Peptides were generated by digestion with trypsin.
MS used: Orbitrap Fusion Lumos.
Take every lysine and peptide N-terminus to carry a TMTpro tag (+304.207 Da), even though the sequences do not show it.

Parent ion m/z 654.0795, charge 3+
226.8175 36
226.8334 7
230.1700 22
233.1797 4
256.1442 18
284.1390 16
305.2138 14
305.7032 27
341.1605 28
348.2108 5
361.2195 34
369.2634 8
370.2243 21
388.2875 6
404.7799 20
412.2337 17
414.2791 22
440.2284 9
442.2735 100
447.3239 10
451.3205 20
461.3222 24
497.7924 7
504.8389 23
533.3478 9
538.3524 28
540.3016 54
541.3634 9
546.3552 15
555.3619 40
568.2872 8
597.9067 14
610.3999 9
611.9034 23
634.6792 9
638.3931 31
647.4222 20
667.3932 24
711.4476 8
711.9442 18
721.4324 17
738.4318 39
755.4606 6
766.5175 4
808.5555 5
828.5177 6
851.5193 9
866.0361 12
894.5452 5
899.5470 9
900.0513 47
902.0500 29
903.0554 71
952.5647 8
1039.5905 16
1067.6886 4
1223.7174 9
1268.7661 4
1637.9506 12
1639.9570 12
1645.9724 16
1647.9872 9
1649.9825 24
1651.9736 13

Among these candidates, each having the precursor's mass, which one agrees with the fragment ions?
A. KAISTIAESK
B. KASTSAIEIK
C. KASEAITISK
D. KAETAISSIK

Final answer: A, KAISTIAESK. Counting the matched b and y ions gives 18 for A, 6 for B, 8 for C and 6 for D.

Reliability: 0.99
Fragment matches: 451.3205 -> y(1), 538.3524 -> y(2), 667.3932 -> y(3), 738.4318 -> y(4), 851.5193 -> y(5), 952.5647 -> y(6), 1039.5905 -> y(7), 1223.7174 -> y(9), 369.2634 -> b(1)^2+, 808.5555 -> b(2), 404.7799 -> b(2)^2+, 461.3222 -> b(3)^2+, 504.8389 -> b(4)^2+, 555.3619 -> b(5)^2+, 611.9034 -> b(6)^2+, 647.4222 -> b(7)^2+, 711.9442 -> b(8)^2+, 755.4606 -> b(9)^2+, 546.3552 -> b(5)-H2O^2+, 305.2138 -> cleaved tag